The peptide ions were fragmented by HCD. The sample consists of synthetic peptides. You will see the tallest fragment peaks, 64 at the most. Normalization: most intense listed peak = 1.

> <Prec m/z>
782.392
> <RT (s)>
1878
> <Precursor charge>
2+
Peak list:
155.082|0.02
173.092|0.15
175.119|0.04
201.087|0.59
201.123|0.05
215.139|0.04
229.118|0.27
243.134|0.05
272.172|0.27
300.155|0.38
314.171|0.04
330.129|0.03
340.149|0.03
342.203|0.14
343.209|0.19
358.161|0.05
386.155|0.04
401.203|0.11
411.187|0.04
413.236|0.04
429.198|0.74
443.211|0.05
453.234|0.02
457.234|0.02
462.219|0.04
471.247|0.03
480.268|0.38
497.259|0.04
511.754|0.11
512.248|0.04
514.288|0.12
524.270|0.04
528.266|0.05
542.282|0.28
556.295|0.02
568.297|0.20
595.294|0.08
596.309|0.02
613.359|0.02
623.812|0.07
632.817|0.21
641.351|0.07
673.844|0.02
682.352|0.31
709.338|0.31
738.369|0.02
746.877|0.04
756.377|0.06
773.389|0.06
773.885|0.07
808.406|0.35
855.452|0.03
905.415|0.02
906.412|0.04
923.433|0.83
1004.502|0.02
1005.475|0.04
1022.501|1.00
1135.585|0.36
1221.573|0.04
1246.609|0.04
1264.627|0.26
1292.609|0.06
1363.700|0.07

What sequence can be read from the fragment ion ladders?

From precursor m/z 782.392 and charge 2+, the neutral mass comes to 1562.769 Da.

y ladder from the C-terminus, baseline water + proton = 19.018:
y1 175.119: +156.101 = R
y2 272.172: +97.053 = P
y3 343.209: +71.037 = A
y4 480.268: +137.059 = H
y5 595.294: +115.026 = D
y6 709.338: +114.044 = N
y7 808.406: +99.068 = V
y8 923.433: +115.027 = D
y9 1022.501: +99.068 = V
y10 1135.585: +113.084 = L/I
y11 1264.627: +129.042 = E
y12 1363.700: +99.073 = V
From the end of the y ladder to the whole peptide (MH+): 200.08 = possibly A + E

With a proton (1.007) as the starting point, the b ladder from the N-terminus reads:
b2 201.087: +200.080 = possibly A + E
b3 300.155: +99.068 = V
b4 429.198: +129.043 = E
b5 542.282: +113.084 = L/I
b6 641.351: +99.069 = V
b7 756.377: +115.026 = D
b8 855.452: +99.075 = V
b(n) 1221.573: +366.121 = a gap that this step does not resolve
b(n) 1292.609: +71.036 = A
Delta mass, final b ion to full peptide (MH+ minus water): 253.16 = possibly P + R

These steps get as far as [gap 200.080]VELVDVNDHAPR, leaving the gaps open. I and L are not distinguished.

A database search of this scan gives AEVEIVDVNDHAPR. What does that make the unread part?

AE weighs 200.080, for the gap of 200.080.
Calculated mass 1562.769 Da; observed 1562.769 Da.

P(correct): 99%
Matched peaks: 175.119 (y1), 272.172 (y2), 343.209 (y3), 480.268 (y4), 595.294 (y5), 709.338 (y6), 808.406 (y7), 923.433 (y8), 462.219 (y8^2+), 1022.501 (y9), 511.754 (y9^2+), 1135.585 (y10), 568.297 (y10^2+), 1264.627 (y11), 632.817 (y11^2+), 1363.700 (y12), 682.352 (y12^2+), 746.877 (y13^2+), 201.087 (b2), 300.155 (b3), 429.198 (b4), 542.282 (b5), 641.351 (b6), 756.377 (b7), 855.452 (b8), 1221.573 (b11), 1292.609 (b12), 905.415 (y8-H2O), 906.412 (y8-NH3), 1005.475 (y9-NH3), 1246.609 (y11-H2O), 623.812 (y11-H2O^2+), 673.844 (y12-NH3^2+), 411.187 (b4-H2O), 524.270 (b5-H2O), 738.369 (b7-H2O), 173.092 (a2), 401.203 (a4), 514.288 (a5), 613.359 (a6), 773.389 (precursor-H2O^2+), 773.885 (precursor-NH3^2+), 201.123 (int. EV-CO), 215.139 (int. EI-CO), 229.118 (int. EV), 243.134 (int. EI), 314.171 (int. VDV), 340.149 (int. EVE-H2O), 342.203 (int. VEI), 358.161 (int. EVE), 471.247 (int. EVEI)